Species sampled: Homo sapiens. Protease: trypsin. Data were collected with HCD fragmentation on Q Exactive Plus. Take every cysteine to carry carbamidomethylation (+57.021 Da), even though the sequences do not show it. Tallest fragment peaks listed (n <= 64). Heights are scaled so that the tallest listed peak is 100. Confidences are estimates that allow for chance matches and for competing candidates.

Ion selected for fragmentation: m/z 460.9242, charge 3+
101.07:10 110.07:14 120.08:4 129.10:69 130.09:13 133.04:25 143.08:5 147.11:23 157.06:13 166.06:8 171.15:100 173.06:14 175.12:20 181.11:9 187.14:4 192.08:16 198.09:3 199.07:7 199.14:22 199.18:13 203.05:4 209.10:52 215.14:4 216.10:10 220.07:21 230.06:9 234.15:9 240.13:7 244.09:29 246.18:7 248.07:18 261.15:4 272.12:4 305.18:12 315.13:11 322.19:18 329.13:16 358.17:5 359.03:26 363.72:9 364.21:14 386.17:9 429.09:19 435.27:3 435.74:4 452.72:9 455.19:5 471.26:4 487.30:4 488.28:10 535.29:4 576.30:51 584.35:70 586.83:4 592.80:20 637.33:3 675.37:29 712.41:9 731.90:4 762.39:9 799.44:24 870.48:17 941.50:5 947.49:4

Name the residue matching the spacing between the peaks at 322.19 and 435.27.
A gap of 113.08 fits leucine or isoleucine (L/I), residue mass 113.08.

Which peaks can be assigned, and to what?
147.11 → y1 +K
261.15 → y2 +N
488.28 → y4 +VQ
586.83 → y10++
209.10 → b2 +AH
322.19 → b3 +I
435.27 → b4 +I
637.33 → b6 +SD
129.10 → y1-H2O
130.09 → y1-NH3
471.26 → y4-NH3
364.21 → y6-NH3++
181.11 → a2
101.07 → immonium Q
110.07 → immonium H

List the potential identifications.
AHIISDQKVQNK - 99%

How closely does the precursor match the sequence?
The calculated m/z equals 460.9246; accordingly, the error equals -1.0 ppm.

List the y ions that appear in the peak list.
y1, y2, y4 and y10.

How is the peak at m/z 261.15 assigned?
The peak at m/z 261.15 is the ion y2, which here means the last 2 residues (NK), charge 1+.